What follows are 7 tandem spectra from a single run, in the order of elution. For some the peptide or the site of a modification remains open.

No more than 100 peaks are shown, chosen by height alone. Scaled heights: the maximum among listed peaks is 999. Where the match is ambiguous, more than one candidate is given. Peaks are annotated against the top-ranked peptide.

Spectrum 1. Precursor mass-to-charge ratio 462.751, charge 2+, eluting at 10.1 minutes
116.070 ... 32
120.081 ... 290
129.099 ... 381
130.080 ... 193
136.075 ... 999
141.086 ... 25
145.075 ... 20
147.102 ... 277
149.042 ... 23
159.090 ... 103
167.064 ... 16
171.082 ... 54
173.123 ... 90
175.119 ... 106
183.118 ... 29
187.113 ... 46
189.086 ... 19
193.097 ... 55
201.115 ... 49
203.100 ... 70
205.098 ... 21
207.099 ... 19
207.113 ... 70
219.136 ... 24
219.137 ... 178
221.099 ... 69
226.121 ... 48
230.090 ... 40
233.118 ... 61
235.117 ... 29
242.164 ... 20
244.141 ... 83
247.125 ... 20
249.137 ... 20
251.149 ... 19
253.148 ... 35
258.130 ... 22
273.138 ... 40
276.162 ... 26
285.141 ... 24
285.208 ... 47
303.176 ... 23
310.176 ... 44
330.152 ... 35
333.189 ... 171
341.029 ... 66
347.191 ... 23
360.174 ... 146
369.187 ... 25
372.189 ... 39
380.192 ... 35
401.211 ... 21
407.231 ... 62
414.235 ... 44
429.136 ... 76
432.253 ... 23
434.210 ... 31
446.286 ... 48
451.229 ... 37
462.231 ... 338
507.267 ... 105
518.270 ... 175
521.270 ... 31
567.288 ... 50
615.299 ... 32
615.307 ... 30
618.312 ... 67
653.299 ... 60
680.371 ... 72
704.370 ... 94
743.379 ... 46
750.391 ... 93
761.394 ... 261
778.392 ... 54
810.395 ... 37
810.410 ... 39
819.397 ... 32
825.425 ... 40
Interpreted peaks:
y1 175.119
y2 276.162
y5 567.288
y6 680.371
b4 521.270
b7 750.391
immonium Y 136.075
Peptide candidates:
#1 MIIYGATR (prob. 40%)

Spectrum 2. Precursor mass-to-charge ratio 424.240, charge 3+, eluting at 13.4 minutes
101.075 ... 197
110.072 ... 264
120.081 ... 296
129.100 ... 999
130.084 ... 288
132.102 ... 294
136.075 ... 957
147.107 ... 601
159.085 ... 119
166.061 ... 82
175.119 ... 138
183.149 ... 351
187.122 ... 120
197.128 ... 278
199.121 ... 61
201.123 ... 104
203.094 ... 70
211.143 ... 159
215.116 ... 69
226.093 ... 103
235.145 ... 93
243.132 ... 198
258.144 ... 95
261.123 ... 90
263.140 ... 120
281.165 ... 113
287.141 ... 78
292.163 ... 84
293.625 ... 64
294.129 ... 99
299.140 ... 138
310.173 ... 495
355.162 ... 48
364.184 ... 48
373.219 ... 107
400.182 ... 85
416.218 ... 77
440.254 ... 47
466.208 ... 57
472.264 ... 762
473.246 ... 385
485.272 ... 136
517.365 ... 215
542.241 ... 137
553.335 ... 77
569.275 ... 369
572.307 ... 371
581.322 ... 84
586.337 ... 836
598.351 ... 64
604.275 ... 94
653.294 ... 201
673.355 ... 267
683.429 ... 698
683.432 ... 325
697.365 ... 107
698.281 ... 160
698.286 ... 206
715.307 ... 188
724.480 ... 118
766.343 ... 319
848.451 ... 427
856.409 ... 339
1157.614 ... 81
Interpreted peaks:
y2 310.173
y3 473.246
y4 572.307
y5 673.355
y9 1157.614
b4 485.272
b5 598.351
y1-NH3 130.084
y2-H2O 292.163
b5-NH3 581.322
b8-H2O(2+) 472.264
int TVY 364.184
immonium Y 136.075
Peptide candidates:
#1 IKENLTVYYK (prob. 95%)
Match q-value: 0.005

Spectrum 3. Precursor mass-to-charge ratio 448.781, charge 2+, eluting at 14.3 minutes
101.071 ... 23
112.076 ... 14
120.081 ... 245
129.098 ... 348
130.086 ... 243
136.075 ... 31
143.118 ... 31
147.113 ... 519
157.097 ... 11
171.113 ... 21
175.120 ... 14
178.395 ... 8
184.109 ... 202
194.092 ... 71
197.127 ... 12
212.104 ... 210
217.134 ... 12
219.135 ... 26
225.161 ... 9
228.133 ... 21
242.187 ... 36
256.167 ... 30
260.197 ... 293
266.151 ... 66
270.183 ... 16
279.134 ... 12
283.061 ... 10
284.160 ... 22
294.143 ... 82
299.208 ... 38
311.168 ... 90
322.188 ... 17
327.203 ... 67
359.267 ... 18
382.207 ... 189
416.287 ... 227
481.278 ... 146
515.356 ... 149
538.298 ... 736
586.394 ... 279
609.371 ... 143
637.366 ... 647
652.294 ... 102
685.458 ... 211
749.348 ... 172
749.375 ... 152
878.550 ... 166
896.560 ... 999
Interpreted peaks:
y1 147.113
y2 260.197
y3 359.267
y5 586.394
b3 311.168
b5 538.298
b6 637.366
y1-NH3 130.086
y2-H2O 242.187
b3-NH3 294.143
a6 609.371
precursor 896.560
int NI 228.133
int NIV 327.203
immonium Q 101.071
Peptide candidates:
#1 (pyro)-QAKNIVLK (prob. 50%)

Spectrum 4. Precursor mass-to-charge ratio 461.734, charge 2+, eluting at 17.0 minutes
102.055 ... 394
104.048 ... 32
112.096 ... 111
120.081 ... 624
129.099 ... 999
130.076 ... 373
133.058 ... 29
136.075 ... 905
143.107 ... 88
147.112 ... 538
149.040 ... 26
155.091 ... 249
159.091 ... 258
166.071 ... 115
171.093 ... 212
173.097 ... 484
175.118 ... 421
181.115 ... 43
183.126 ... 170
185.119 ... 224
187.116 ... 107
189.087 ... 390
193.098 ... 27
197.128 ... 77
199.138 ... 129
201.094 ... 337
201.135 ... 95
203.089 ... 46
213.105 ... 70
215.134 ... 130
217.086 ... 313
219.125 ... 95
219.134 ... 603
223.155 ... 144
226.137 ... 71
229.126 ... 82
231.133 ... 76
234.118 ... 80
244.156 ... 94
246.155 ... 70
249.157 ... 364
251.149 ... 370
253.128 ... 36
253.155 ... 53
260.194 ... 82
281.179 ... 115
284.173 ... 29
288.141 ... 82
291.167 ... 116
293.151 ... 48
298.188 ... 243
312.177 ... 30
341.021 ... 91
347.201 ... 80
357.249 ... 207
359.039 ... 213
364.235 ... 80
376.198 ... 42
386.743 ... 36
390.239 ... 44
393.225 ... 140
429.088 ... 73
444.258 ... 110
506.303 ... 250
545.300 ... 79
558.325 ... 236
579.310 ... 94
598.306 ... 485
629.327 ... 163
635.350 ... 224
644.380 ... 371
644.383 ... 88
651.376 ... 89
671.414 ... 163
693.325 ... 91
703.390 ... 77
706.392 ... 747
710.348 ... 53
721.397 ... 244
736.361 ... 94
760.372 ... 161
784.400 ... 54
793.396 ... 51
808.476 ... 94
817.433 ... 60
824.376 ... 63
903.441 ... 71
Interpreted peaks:
y1 175.118
y2 246.155
y3 393.225
y4 506.303
y5 635.350
y6 706.392
b2 217.086
y2-NH3 229.126
y3-NH3 376.198
y7-H2O 817.433
a2 189.087
immonium E 102.055
immonium F 120.081
Peptide candidates:
#1 SEAELFAR (prob. 90%)
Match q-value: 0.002

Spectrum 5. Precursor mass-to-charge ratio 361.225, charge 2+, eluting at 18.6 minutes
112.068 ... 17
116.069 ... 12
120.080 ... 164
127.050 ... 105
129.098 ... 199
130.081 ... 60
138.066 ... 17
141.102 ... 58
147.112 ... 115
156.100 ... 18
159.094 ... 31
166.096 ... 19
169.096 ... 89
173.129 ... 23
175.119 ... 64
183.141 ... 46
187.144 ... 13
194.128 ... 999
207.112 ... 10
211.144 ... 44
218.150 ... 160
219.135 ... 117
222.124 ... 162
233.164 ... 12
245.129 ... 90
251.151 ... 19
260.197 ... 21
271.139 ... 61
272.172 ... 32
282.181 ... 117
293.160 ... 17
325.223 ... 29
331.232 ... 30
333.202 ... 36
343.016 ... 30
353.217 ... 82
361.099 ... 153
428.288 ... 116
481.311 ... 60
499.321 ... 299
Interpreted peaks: no assignments
Peptide candidates: not identified

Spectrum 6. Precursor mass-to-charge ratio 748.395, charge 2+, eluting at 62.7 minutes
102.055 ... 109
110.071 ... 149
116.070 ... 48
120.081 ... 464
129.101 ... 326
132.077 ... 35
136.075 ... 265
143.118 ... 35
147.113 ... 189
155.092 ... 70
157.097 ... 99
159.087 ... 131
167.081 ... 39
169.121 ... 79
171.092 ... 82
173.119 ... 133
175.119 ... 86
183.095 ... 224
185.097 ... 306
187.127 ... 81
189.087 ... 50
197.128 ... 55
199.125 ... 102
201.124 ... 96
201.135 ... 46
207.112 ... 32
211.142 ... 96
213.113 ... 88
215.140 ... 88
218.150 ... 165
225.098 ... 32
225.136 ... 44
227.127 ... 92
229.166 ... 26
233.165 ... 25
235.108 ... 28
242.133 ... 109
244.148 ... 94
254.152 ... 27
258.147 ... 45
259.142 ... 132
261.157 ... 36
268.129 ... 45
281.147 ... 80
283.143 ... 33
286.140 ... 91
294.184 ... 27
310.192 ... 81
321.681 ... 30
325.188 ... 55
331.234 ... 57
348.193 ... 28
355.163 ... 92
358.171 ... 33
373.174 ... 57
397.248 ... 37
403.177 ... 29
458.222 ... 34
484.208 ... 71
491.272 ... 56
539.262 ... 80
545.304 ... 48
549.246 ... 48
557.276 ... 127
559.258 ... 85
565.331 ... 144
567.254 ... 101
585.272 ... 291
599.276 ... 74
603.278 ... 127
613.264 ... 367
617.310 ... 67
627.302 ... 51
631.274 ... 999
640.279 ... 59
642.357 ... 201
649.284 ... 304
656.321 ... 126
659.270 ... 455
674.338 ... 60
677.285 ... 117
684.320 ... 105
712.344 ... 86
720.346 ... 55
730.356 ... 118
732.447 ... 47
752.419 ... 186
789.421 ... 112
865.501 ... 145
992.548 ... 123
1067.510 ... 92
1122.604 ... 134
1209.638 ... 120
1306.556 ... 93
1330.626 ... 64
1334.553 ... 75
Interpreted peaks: no assignments
Peptide candidates: no peptide assigned

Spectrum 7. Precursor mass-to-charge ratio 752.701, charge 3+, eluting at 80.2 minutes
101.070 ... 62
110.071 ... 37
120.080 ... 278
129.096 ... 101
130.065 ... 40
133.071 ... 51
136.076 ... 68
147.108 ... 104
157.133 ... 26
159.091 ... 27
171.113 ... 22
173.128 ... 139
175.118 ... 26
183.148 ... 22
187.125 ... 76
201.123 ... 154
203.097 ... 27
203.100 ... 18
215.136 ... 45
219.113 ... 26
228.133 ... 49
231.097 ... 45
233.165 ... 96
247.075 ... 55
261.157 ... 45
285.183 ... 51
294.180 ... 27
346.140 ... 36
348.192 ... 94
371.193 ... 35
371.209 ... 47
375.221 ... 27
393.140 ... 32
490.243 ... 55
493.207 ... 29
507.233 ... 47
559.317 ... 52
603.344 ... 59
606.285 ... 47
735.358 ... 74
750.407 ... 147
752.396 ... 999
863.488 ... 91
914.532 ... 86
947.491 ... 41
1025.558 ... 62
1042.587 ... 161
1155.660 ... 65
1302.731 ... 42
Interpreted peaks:
y3 375.221
y4 490.243
y5 603.344
y6 750.407
y7 863.488
b2 247.075
b3 346.140
b4 493.207
immonium Q 101.070
immonium F 120.080
Peptide candidates:
#1 MDVFNALSSQDNALFLDDLK (prob. 90%)
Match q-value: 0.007

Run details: The protein sample was treated with trypsin for digestion.